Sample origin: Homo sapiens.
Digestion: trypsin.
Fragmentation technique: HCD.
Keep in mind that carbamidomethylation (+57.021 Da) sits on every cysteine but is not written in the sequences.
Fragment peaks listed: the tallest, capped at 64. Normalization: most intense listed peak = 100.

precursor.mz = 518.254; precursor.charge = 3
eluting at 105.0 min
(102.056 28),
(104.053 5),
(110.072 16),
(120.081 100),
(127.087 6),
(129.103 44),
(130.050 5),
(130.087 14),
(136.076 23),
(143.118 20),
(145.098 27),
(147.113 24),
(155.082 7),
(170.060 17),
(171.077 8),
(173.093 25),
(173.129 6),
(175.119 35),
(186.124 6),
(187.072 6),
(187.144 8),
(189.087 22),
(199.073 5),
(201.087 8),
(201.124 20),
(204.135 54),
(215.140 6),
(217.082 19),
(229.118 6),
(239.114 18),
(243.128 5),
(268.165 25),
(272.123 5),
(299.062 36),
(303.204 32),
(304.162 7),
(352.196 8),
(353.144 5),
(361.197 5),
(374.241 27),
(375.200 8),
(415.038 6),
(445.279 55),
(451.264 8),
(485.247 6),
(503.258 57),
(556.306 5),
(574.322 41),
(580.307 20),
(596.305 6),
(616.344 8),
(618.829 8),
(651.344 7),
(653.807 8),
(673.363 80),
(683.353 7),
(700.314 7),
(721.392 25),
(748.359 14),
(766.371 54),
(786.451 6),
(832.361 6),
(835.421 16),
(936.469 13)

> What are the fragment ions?
147.113 → y1
204.135 → y2
303.204 → y3
374.241 → y4
445.279 → y5
574.322 → y6
721.392 → y7
361.197 → y7++
173.093 → b2
129.103 → y1-H2O
130.087 → y1-NH3
186.124 → y2-H2O
556.306 → y6-H2O
352.196 → y7-H2O++
155.082 → b2-H2O
268.165 → b3-H2O
700.314 → b7-H2O
145.098 → a2
173.129 → int LS-CO
187.144 → int TL-CO
189.087 → int SE-CO
199.073 → int SE-H2O
201.087 → int EA
201.124 → int LS
215.140 → int TL
217.082 → int SE
272.123 → int EAA
102.056 → E immonium
120.081 → F immonium

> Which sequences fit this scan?
ATLSESENFEAAVGK, probable

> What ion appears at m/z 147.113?
The peak at m/z 147.113 is the ion y1, which here means the last residue (K), charge 1+.

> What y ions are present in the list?
y1, y2, y3, y4, y5, y6 and y7.

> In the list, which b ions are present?
b2.

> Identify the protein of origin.
N-acylethanolamine-hydrolyzing acid amidase (NAAA, Q02083), residues 222 to 236.